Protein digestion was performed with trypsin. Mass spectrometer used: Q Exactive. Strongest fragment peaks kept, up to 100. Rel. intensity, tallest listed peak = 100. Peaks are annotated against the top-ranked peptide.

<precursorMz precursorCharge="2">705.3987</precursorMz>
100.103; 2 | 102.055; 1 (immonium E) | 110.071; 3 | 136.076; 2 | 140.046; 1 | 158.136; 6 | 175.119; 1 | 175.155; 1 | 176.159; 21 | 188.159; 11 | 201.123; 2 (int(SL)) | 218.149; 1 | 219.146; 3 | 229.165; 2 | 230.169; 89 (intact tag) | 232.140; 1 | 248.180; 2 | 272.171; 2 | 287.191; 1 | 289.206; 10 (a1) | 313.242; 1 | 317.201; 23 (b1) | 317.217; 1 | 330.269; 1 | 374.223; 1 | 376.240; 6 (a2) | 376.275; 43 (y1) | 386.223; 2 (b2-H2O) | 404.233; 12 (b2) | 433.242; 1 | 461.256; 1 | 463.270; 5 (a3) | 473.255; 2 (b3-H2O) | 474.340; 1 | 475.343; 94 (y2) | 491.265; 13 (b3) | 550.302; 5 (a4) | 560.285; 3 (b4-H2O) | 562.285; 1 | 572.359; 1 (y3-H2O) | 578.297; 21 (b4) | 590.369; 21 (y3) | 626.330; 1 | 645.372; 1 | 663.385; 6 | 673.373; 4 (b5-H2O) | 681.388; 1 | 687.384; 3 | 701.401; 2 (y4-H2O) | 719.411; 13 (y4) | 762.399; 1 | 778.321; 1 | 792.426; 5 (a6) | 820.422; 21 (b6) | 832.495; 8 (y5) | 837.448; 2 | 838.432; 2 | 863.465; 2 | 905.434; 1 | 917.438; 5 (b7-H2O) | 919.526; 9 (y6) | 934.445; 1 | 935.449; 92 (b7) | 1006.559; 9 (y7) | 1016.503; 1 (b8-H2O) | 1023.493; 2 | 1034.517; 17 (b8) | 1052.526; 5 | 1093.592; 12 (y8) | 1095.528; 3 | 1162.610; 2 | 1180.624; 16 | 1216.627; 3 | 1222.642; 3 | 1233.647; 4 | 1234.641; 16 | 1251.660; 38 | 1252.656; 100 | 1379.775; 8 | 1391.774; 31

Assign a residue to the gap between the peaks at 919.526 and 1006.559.
The two peaks differ by 87.033; this matches serine (S), residue mass 87.032.

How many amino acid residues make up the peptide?
Length: 9 residues.

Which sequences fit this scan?
(tmt)-SSSSLEDVK(tmt) (0.99)